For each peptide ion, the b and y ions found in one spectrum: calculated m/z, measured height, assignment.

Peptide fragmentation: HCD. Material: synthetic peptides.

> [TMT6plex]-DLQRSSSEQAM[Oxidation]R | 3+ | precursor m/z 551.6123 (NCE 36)
-----
175.119|999 (y1)
345.197|666 (b1)
371.724|666 (b4^2+)
458.281|333 (b2)
502.272|333 (b7^2+)
566.793|999 (b8^2+)
630.823|666 (b9^2+)
666.341|666 (b10^2+)
-----

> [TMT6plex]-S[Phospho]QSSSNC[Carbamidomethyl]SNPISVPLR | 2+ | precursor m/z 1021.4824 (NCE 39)
-----
175.119|679 (y1)
288.203|40 (y2)
385.256|999 (y3)
397.169|190 (b1)
484.324|210 (y4)
571.356|320 (y5)
612.259|20 (b3)
684.440|40 (y6)
699.291|20 (b4)
781.493|519 (y7)
895.536|120 (y8)
900.366|40 (b6)
982.568|150 (y9)
1142.599|90 (y10)
1256.642|80 (y11)
1261.472|60 (b9)
1343.674|90 (y12)
1430.706|80 (y13)
1517.738|70 (y14)
1645.796|30 (y15)
-----

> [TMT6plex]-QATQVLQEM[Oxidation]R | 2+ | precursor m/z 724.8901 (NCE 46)
-----
175.119|569 (y1)
322.154|20 (y2)
358.229|699 (b1)
429.266|360 (b2)
530.314|450 (b3)
658.372|999 (b4)
757.441|569 (b5)
870.525|180 (b6)
998.583|90 (b7)
1127.626|30 (b8)
-----

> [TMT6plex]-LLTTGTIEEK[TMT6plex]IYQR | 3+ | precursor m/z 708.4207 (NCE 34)
-----
175.119|985 (y1)
303.178|139 (y2)
343.254|999 (b1)
456.338|472 (b2)
466.241|222 (y3)
468.795|597 (y5^2+)
533.316|736 (y6^2+)
557.386|264 (b3)
579.325|153 (y4)
597.838|153 (y7^2+)
654.380|139 (y8^2+)
658.434|166 (b4)
704.904|111 (y9^2+)
715.455|208 (b5)
733.414|180 (y10^2+)
772.969|638 (b10^2+)
783.938|250 (y11^2+)
816.503|361 (b6)
829.511|402 (b11^2+)
834.462|541 (y12^2+)
891.004|736 (y13^2+)
911.042|180 (b12^2+)
929.587|97 (b7)
936.583|69 (y5)
975.072|416 (b13^2+)
1058.630|125 (b8)
1065.625|42 (y6)
1187.672|42 (b9)
1194.668|69 (y7)
-----

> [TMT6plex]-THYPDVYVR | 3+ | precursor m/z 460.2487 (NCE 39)
-----
175.119|270 (y1)
234.642|120 (b2^2+)
274.187|60 (y2)
316.174|10 (b3^2+)
331.218|519 (b1)
374.703|90 (y6^2+)
422.214|50 (b5^2+)
437.251|180 (y3)
468.277|999 (b2)
536.319|579 (y4)
631.340|100 (b3)
651.346|420 (y5)
748.399|390 (y6)
843.420|10 (b5)
911.462|20 (y7)
-----

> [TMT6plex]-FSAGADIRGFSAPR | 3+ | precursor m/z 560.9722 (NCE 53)
-----
172.108|49 (y3^2+)
175.119|999 (y1)
272.172|426 (y2)
343.209|164 (y3)
377.239|606 (b1)
395.720|65 (y7^2+)
430.241|344 (y4)
452.262|229 (y8^2+)
464.271|622 (b2)
535.308|344 (b3)
577.309|164 (y5)
592.329|639 (b4)
634.331|672 (y6)
663.366|147 (b5)
778.393|459 (b6)
-----

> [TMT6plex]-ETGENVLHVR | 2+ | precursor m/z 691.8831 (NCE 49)
-----
175.119|659 (y1)
274.187|150 (y2)
359.213|270 (b1)
411.246|80 (y3)
460.260|100 (b2)
517.282|170 (b3)
524.330|70 (y4)
623.399|60 (y5)
646.325|420 (b4)
737.442|70 (y6)
760.367|999 (b5)
859.436|320 (b6)
923.506|50 (y8)
972.520|90 (b7)
1024.553|50 (y9)
-----

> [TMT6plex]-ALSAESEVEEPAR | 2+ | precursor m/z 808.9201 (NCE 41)
-----
175.119|689 (y1)
246.156|40 (y2)
301.207|799 (b1)
343.209|999 (y3)
414.291|320 (b2)
472.251|320 (y4)
501.323|280 (b3)
572.361|180 (b4)
601.294|50 (y5)
700.362|150 (y6)
701.403|260 (b5)
788.435|140 (b6)
829.405|30 (y7)
916.437|130 (y8)
917.478|310 (b7)
1016.546|80 (b8)
1045.480|40 (y9)
1116.517|50 (y10)
1145.589|60 (b9)
1203.549|100 (y11)
1274.631|30 (b10)
1316.633|70 (y12)
1442.721|30 (b12)
-----

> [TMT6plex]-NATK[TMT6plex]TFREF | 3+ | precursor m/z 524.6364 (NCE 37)
-----
166.086|360 (y1)
344.213|410 (b1)
415.250|320 (b2)
437.282|939 (b4^2+)
451.230|100 (y3)
487.805|999 (b5^2+)
516.298|200 (b3)
528.806|90 (y6^2+)
561.340|669 (b6^2+)
579.329|130 (y7^2+)
614.848|320 (y8^2+)
1056.604|30 (y6)
-----

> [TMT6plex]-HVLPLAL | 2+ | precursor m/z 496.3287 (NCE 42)
-----
132.102|130 (y1)
203.139|90 (y2)
338.721|80 (b4^2+)
367.229|589 (b1)
413.276|30 (y4)
466.298|719 (b2)
579.382|999 (b3)
676.434|20 (b4)
789.518|60 (b5)
-----